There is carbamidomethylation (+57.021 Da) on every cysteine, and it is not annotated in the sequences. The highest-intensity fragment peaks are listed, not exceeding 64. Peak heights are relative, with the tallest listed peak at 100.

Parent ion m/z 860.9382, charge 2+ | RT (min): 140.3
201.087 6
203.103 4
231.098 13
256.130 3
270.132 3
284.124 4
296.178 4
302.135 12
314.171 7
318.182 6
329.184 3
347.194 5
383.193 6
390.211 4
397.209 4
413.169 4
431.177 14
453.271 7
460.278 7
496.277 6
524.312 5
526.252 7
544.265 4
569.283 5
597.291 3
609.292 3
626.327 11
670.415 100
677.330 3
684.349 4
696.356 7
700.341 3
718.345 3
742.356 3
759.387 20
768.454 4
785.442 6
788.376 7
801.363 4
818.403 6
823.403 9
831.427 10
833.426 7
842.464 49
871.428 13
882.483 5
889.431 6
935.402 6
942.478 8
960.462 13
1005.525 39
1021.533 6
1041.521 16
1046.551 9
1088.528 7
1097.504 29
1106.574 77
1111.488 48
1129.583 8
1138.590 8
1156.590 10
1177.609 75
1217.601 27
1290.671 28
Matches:
* TEAELATYGDPLLEAK [99%]
Modified residues: none
Elemental formula: C76H121N17O28
Mass error: +3.0 ppm
Bond coverage: 11 of 15
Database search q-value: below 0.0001
Precursor neutral mass: 1719.862 Da
Order not shown by the fragments: T1-E2, P11-L12, E14-K16
Ion assignments:
201.087 int(EA)
203.103 a2
231.098 b2
284.124 b3-18
302.135 b3
314.171 int(AEL)
329.184 y3-18
347.194 y3
383.193 int(GDPL)
413.169 b4-18
431.177 b4
453.271 int(PLLE)
460.278 y4
524.312 int(PLLEA)
526.252 b5-18
544.265 b5
597.291 b6-18
670.415 y6
785.442 y7
842.464 y8
1005.525 y9
1106.574 y10
1177.609 y11

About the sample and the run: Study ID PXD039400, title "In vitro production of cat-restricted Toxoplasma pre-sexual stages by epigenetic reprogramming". Organisms in this study: Homo sapiens and Toxoplasma gondii RH. Experimental condition: strain: RH AP2XII-1 mAID / AP2XI-2 mAID; material: infected human foreskin fibroblast cells; genotype: AP2XII-1 and AP2XI-2 conditional double knockdown (auxin-inducible degron); treatment: indole-3-acetic acid (AP2 depletion); time: 48 h; medium: DMEM with 10% fetal bovine serum. Proteins were cut into peptides with trypsin. Instrument = Q Exactive HF.